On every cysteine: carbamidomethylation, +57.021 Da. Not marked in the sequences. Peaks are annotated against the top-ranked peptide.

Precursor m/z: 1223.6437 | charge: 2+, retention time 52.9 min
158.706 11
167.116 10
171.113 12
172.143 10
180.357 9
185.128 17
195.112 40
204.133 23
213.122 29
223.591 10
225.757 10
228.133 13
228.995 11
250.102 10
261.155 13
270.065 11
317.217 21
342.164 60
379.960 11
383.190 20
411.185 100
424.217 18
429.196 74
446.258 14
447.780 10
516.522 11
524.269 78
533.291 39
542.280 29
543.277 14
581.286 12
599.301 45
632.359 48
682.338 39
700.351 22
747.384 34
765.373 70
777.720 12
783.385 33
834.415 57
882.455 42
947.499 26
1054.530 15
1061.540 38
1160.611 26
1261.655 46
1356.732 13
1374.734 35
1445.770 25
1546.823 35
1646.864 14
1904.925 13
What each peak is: b4-H2O 411.19 | b5-H2O 524.27 | b4 429.20 | b3 342.16 | y8 834.42 | y6 632.36 | y12 1261.66 | b6 599.30 | b9-H2O 882.46 | b2-H2O 195.11 | y5 533.29 | b7-H2O 682.34 | y10 1061.54 | y15 1546.82 | y13 1374.73 | y7 747.38 | b8-H2O 783.39 | b2 213.12 | b5 542.28 | y11 1160.61 | y9 947.50 | y14 1445.77 | y2 204.13 | b7 700.35 | y3 317.22 | a2 185.13 | b11-H2O 1054.53 | y4 446.26 | int. NI 228.13 | y13-H2O 1356.73 | b6-H2O 581.29 | int. LG 171.11
Leading candidate: [+42.0106]-VAESLGTTVTALTVNISDVSELGK, probability 0.90
Molecular formula: C105H180N26O40; Calculated monoisotopic mass: 2445.2850 Da; Backbone bonds with an ion: 20 of 23; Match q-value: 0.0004; Source protein: Electron transfer flavoprotein, alpha subunit (Fjoh_1473, A5FJW0); Position in protein: 28-51; Species: Flavobacterium johnsoniae

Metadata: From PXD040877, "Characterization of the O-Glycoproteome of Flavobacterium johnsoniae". The sample under study is from Flavobacterium johnsoniae UW101. Sample details: strain: UW101; material: soluble fraction; extract: SDS-PAGE gel bands, trypsin digest. The enzyme used for digestion was trypsin. Instrument for these spectra: Orbitrap Fusion Lumos.